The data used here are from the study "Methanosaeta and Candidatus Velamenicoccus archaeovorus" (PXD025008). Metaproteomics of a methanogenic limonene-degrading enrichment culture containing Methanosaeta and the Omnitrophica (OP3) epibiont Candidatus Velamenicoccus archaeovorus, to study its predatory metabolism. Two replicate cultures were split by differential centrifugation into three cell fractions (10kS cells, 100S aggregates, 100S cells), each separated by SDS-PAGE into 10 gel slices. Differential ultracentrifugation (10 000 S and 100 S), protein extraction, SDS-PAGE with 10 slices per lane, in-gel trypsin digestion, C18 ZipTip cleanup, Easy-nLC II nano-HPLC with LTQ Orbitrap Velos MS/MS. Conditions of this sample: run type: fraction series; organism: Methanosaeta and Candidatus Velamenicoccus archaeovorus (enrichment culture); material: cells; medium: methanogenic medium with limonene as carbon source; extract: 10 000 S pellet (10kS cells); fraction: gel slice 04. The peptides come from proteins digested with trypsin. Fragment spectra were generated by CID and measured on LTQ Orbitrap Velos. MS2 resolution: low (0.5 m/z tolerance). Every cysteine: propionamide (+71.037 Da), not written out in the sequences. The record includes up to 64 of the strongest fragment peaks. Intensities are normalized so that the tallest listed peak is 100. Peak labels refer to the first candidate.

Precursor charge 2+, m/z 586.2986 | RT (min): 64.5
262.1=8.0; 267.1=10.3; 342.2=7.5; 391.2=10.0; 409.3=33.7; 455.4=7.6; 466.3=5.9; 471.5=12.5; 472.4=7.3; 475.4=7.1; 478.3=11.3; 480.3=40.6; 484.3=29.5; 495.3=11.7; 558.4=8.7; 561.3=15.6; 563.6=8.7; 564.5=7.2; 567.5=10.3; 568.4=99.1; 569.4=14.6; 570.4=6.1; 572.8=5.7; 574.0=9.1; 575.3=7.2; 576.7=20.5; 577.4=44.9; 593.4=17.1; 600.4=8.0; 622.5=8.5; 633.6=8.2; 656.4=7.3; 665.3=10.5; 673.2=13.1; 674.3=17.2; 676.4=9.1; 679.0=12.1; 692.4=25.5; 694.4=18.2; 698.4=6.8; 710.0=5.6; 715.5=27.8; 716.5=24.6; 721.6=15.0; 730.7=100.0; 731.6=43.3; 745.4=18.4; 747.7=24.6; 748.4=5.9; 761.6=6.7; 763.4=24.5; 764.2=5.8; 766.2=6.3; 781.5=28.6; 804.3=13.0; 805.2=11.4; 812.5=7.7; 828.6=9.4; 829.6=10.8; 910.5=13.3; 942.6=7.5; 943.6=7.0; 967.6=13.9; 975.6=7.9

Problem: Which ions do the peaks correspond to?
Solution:
262.1: y2
409.3: y3
480.3: y4
593.4: y5
694.4: y6
781.5: y7
967.6: y8
484.3: y8 2+
391.2: b3
478.3: b4
692.4: b6
763.4: b7
910.5: b8
575.3: y5-H2O
676.4: y6-H2O
561.3: b5-H2O
745.4: b7-H2O
577.4: precursor-H2O 2+

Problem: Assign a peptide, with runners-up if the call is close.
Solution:
#1 GFWSTLAFSR, near certain